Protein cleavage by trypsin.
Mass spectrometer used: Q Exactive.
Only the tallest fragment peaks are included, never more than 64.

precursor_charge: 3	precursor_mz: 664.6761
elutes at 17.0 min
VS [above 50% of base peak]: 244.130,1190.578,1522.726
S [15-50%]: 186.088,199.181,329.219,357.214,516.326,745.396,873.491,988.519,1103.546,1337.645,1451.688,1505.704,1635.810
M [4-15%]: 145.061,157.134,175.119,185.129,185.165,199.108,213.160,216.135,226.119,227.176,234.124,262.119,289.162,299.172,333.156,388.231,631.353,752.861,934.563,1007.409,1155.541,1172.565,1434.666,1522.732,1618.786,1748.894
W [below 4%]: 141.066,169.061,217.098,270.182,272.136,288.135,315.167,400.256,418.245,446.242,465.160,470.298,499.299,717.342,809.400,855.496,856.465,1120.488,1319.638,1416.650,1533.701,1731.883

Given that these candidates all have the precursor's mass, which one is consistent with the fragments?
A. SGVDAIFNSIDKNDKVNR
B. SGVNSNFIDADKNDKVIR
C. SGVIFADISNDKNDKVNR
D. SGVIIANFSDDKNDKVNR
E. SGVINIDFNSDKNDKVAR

D fits best. A count of matched b and y ions gives 11 for A, 5 for B, 13 for C, 19 for D and 6 for E.

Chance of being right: 99%
Fragment matches: 145.061 (b2), 157.134 (internal IA-CO), 175.119 (y1), 185.129 (internal IA), 185.165 (internal VI-CO), 186.088 (internal AN), 199.181 (internal II-CO), 213.160 (internal VI), 216.135 (a3), 226.119 (b3-H2O), 227.176 (internal II), 234.124 (internal NF-CO), 244.130 (b3), 262.119 (internal NF), 270.182 (internal GVI), 272.136 (y2-NH3), 289.162 (y2), 299.172 (internal IAN), 329.219 (a4), 333.156 (internal ANF), 357.214 (b4), 388.231 (y3), 446.242 (internal IANF), 465.160 (internal FSDD), 470.298 (b5), 499.299 (y4-NH3), 516.326 (y4), 631.353 (y5), 717.342 (y12-H2O²⁺), 745.396 (y6), 752.861 (y13-H2O²⁺), 809.400 (y14-H2O²⁺), 856.465 (y7-NH3), 873.491 (y7), 988.519 (y8), 1103.546 (y9), 1172.565 (y10-H2O), 1190.578 (y10), 1319.638 (y11-H2O), 1337.645 (y11), 1434.666 (y12-NH3), 1451.688 (y12), 1505.704 (y13-NH3), 1522.726 (y13), 1618.786 (y14-NH3), 1635.810 (y14), 1731.883 (y15-NH3), 1748.894 (y15)